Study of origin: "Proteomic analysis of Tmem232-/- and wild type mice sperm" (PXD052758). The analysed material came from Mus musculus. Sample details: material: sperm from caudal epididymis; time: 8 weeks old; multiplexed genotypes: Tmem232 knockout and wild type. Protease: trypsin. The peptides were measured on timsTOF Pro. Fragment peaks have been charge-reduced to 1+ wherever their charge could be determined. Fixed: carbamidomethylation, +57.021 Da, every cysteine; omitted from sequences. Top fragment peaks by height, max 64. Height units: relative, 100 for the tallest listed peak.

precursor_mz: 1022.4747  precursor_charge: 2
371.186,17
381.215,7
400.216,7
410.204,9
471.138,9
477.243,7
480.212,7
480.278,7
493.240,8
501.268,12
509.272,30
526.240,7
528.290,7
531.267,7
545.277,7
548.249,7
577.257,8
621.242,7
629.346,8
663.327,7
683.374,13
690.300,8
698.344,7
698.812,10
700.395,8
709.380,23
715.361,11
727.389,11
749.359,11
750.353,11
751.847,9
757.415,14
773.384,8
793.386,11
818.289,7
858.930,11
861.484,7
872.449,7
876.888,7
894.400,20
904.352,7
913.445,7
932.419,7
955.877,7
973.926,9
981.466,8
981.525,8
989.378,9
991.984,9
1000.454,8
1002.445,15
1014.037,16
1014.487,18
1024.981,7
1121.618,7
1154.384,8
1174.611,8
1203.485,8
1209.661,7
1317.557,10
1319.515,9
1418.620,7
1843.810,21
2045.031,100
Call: VTGPTATVYGCGMSVDLCR (prob. 60%)
Ions assigned:
b6-18: 509.272
b8-18: 709.380
b8: 727.389
y6: 749.359
b9-18: 872.449
y11: 1317.557
y17: 1843.810